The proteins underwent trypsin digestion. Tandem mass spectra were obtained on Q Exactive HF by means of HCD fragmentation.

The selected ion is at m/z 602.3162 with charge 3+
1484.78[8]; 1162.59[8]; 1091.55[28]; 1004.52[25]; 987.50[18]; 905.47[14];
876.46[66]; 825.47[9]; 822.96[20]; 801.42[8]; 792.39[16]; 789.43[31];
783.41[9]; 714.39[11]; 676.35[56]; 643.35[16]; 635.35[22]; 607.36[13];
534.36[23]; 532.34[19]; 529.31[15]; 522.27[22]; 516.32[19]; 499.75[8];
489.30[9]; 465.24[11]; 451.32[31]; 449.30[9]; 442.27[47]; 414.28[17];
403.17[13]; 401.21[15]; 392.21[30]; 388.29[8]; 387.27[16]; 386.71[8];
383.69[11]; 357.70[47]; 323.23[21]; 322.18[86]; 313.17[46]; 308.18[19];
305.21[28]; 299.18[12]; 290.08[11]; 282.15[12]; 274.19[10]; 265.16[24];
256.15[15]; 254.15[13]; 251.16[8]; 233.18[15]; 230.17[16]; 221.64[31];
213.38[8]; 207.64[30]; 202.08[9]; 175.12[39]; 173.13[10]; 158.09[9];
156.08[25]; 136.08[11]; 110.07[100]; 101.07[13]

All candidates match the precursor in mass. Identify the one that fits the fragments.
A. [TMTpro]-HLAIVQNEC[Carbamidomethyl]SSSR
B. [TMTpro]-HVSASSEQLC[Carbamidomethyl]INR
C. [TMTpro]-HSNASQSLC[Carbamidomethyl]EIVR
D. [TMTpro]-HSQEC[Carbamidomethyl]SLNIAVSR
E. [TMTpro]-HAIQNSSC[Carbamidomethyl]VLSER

Answer: C
Matched ions (b and y): 3 for A, 3 for B, 21 for C, 5 for D and 3 for E.

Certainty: secure, 99%
Fragment matches:
  110.07 immonium H
  322.18 b3++
  876.46 y7+
  676.35 y5+
  357.70 b4++
  442.27 b1+
  313.17 b3-H2O++
  175.12 y1+
  789.43 y6+
  221.64 b1++
  392.21 b5-H2O++
  305.21 whole tag
  1091.55 y9+
  1004.52 y8+
  265.16 b2++
  516.32 y4+
  987.50 y8-NH3+
  414.28 a1+
  643.35 b3+
  387.27 y3+
  401.21 b5++
  256.15 b2-H2O++
  529.31 b2+
  403.17 internal LC[Carbamidomethyl]E
  101.07 immonium Q
  290.08 internal C[Carbamidomethyl]E
  465.24 b6++
  714.39 b4+
  274.19 y2+
  158.09 y1-NH3+
  783.41 b5-H2O+
  202.08 internal SN
  1162.59 y10+
  499.75 b7-H2O++
  386.71 y6-NH3++
  801.42 b5+